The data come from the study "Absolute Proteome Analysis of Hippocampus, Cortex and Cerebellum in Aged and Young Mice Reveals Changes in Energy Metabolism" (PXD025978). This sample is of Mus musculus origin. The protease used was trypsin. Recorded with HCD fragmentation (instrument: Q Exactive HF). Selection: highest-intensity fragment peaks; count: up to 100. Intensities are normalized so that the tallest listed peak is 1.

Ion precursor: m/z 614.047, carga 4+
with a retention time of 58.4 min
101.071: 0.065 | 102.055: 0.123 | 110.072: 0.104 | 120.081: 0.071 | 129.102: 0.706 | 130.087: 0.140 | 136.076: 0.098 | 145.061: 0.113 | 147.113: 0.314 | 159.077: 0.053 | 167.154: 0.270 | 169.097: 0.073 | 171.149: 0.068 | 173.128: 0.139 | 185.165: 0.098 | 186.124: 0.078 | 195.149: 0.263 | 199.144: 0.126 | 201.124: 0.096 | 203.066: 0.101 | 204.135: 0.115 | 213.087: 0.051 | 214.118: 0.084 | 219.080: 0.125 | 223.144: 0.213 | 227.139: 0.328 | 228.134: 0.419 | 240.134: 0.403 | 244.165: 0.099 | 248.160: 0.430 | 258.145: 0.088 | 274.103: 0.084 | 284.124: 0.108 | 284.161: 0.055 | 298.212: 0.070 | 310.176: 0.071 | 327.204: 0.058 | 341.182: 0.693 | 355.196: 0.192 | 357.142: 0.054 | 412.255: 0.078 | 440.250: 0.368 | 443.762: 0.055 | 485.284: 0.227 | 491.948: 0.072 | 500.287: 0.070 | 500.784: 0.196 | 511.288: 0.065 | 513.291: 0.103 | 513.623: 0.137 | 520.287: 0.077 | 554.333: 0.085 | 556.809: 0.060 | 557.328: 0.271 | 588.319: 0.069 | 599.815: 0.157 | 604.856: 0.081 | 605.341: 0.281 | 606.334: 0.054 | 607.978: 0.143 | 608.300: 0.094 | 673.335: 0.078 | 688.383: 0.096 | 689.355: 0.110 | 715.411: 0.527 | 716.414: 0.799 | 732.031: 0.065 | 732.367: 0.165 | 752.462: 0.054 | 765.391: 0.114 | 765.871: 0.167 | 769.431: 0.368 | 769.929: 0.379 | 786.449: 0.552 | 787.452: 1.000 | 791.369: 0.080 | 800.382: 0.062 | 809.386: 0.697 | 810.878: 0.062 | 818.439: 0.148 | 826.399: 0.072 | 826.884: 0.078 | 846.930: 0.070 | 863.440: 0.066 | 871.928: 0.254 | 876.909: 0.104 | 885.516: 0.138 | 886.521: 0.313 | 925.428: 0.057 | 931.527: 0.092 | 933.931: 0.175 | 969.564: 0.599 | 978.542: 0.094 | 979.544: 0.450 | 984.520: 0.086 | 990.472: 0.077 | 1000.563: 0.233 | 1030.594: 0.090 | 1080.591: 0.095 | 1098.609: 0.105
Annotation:
147.113 y1 +K
204.135 y2 +G
876.909 y15^2
933.931 y16^2 +N
990.472 y17^2 +I
145.061 b2 +SG
274.103 b3 +E
129.102 y1-18
130.087 y1-17
186.124 y2-18
357.142 b4-18
102.055 Imm-E
110.072 Imm-H
136.076 Imm-Y
Sequence: SGETVINTANYHDTSPYRWGGK [0.90]
Chemical formula: C107H157N31O36
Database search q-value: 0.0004
Source protein: Adhesion G protein-coupled receptor L1 (Adgrl1, Q80TR1)